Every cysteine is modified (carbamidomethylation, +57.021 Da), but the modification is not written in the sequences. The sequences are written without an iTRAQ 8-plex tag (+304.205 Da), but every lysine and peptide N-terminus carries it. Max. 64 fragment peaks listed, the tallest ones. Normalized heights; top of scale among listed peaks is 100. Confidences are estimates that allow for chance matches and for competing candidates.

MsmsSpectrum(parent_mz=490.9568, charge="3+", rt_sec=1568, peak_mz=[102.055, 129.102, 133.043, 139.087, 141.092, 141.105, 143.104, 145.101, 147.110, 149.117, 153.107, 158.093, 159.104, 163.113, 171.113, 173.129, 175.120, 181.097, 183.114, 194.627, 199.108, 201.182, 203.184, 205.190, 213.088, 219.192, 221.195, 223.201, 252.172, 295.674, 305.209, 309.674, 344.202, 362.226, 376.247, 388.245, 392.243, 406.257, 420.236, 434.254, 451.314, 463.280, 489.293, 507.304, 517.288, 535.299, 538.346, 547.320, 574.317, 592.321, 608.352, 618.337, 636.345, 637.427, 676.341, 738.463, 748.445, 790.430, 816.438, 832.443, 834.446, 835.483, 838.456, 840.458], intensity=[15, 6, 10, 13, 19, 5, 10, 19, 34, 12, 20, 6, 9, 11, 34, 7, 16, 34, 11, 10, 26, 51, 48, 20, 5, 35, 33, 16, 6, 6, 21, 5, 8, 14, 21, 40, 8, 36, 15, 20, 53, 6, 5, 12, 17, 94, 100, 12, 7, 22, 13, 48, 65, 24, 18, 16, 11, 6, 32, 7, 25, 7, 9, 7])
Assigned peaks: 451.314 -> y1; 538.346 -> y2; 738.463 -> y4; 406.257 -> b1; 535.299 -> b2; 636.345 -> b3; 834.446 -> b5; 517.288 -> b2-H2O; 618.337 -> b3-H2O; 816.438 -> b5-H2O; 507.304 -> a2; 608.352 -> a3; 102.055 -> imm(E); 305.209 -> cleaved tag
Hits:
1) TETPTVSK 0.99
Modified residues: only the fixed ones; Calculated monoisotopic mass: 1469.8551 Da; Mass error: -4.4 ppm; Explained intensity: 41%; Backbone bonds with an ion: 7 of 7; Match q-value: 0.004; Precursor neutral mass: 1469.849 Da; Order taken from the database: none

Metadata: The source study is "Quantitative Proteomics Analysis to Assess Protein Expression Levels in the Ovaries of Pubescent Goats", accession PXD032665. The sample analysed here came from Capra hircus. The sample: strain: Anhui white goat; material: ovary; itraq mix: prepubertal and pubertal ovaries. Enzymatic digestion was performed using trypsin. Instrument: Q Exactive HF.